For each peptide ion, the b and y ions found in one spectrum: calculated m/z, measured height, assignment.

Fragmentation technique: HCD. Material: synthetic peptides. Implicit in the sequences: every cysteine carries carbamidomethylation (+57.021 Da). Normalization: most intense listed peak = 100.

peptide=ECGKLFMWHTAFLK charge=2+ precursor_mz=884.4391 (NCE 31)
147.113	50% (y1)
260.197	43% (y2)
290.081	43% (b2)
347.102	7% (b3)
407.265	43% (y3)
475.197	14% (b4)
478.302	36% (y4)
579.350	57% (y5)
588.281	50% (b5)
645.792	21% (b10^2)
681.310	36% (b11^2)
716.409	71% (y6)
735.349	21% (b6)
739.902	29% (y12^2)
754.844	21% (b12^2)
811.386	21% (b13^2)
819.918	50% (y13^2)
902.488	57% (y7)
1033.529	64% (y8)
1052.469	14% (b8)
1180.597	100% (y9)
1189.528	21% (b9)
1293.681	93% (y10)
1361.613	7% (b11)
1421.776	7% (y11)
1478.798	21% (y12)
1508.681	14% (b12)

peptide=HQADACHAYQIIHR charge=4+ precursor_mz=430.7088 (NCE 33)
156.593	10% (y2^2)
175.119	54% (y1)
213.135	7% (y3^2)
226.598	1% (b4^2)
266.125	26% (b2)
269.677	2% (y4^2)
312.178	98% (y2)
337.162	6% (b3)
410.661	67% (b7^2)
415.238	2% (y6^2)
425.262	88% (y3)
446.180	100% (b8^2)
450.756	2% (y7^2)
452.189	19% (b4)
519.286	7% (y8^2)
523.226	11% (b5)
527.712	46% (b9^2)
538.346	31% (y4)
591.741	40% (b10^2)
599.301	2% (y9^2)
648.283	2% (b11^2)
666.405	9% (y5)
683.257	22% (b6)
692.333	3% (y11^2)
820.315	4% (b7)
829.468	8% (y6)
891.353	3% (b8)
900.505	6% (y7)
1054.416	2% (b9)

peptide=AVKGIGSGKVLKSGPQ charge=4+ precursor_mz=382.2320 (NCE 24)
147.076	14% (y1)
171.113	24% (b2)
235.160	1% (b5^2)
244.129	16% (y2)
263.671	1% (b6^2)
299.208	8% (b3)
301.151	5% (y3)
353.205	3% (y11^3)
356.229	24% (b4)
364.719	4% (y7^2)
388.183	9% (y4)
428.266	19% (b14^3)
428.766	5% (y8^2)
449.279	10% (b10^2)
452.605	62% (y14^3)
457.277	17% (y9^2)
460.617	7% (b15^3)
469.313	17% (b5)
485.628	52% (y15^3)
500.793	30% (y10^2)
505.821	7% (b11^2)
516.278	23% (y5)
526.335	5% (b6)
529.304	100% (y11^2)
569.869	2% (b12^2)
585.846	2% (y12^2)
614.356	42% (y13^2)
629.362	33% (y6)
641.896	1% (b14^2)
678.404	7% (y14^2)
728.430	19% (y7)
798.483	2% (b9)